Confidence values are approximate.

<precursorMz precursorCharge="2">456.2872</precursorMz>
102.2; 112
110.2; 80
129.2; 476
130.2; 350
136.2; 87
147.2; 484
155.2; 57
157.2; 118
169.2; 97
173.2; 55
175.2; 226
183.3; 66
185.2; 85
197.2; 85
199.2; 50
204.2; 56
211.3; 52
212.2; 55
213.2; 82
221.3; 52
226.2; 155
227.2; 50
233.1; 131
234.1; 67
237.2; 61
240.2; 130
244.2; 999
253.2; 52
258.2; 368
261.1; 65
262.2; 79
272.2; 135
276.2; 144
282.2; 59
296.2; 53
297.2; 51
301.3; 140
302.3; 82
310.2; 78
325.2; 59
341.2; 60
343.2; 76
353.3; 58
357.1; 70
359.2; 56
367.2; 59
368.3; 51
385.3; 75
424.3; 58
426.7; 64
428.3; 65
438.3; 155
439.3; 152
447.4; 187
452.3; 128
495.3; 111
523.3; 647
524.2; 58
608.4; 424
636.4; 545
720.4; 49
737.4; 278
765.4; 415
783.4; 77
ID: RPVVAIEK
Chance of being right: 99%
Next best: nothing close
Chemical formula: C41H74N12O11
Calculated mass: 910.5600 Da
Mass error: -0.2 ppm
Share of listed intensity explained: 40%
Bonds covered: 5 of 7
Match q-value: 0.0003
Neutral mass: 910.560 Da
Stretches of unproven order: R1-V3
Labelled peaks: 129.2 a1; 147.2 y1; 226.2 a2; 237.2 b2-NH3; 276.2 y2; 325.2 a3; 353.3 b3; 424.3 a4; 447.4 precursor-H2O^2; 452.3 b4; 495.3 a5; 523.3 b5; 524.2 b5 isotope; 636.4 b6; 737.4 y7-H2O or a7; 765.4 b7

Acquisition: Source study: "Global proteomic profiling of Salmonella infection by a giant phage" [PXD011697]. Sample from Salmonella phage SPN3US. The sample: material: cells; medium: M9CA medium with glucose. Protease: trypsin. The instrument used was Orbitrap Fusion Lumos. Fragment tolerance: 0.5 m/z.